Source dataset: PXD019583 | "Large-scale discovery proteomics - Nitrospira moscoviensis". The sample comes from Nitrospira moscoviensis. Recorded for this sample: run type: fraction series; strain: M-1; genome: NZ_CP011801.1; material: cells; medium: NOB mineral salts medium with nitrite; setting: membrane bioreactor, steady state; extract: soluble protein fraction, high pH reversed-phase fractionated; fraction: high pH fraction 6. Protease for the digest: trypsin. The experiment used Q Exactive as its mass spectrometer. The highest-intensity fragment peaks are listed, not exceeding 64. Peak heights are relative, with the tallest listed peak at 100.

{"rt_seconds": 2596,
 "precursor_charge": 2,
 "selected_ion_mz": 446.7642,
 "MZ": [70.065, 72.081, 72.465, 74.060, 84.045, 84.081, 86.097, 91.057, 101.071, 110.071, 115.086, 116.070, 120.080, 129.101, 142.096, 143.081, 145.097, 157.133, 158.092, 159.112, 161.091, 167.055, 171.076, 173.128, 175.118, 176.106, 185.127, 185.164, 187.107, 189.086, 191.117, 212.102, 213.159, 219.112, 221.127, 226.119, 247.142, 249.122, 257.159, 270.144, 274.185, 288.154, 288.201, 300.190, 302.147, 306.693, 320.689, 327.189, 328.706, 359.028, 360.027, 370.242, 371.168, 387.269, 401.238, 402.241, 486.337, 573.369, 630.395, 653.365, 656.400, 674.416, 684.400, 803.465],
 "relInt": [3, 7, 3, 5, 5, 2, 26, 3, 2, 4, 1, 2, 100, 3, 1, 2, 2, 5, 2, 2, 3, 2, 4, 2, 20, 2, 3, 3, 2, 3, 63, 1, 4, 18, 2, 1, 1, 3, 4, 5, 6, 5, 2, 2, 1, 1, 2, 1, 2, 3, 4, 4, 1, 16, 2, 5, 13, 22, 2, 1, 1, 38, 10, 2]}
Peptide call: AFTSVLVR
Confidence in the match: 0.99
Modifications: none
Formula: C41H69N11O11
Theoretical neutral mass: 891.5178 Da
Explained intensity: 83%
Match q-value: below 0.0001
From protein: 2,3-bisphosphoglycerate-dependent phosphoglycerate mutase (gpmA, A0A0K2G771)
Residues: 51-58
Protein's organism: Nitrospira moscoviensis
Neutral mass: 891.514 Da
Assignments:
ion	m/z
immonium V	72.081
immonium T	74.060
immonium L/I	86.097
immonium F	120.080
y1-NH3	158.092
SV-CO internal	159.112
TS-CO internal	161.091
TS-H2O internal	171.076
y1	175.118
VL-CO internal	185.164
SV internal	187.107
TS internal	189.086
a2	191.117
VL internal	213.159
b2	219.112
FT-CO internal	221.127
FT internal	249.122
y2-NH3	257.159
TSV-H2O internal	270.144
y2	274.185
TSV internal	288.154
SVL internal	300.190
b3-H2O	302.147
y6-H2O^2	328.706
y3-NH3	370.242
y3	387.269
TSVL internal	401.238
y7-H2O^2	402.241
y4	486.337
y5	573.369
y6-H2O	656.400
y6	674.416
y7-H2O	803.465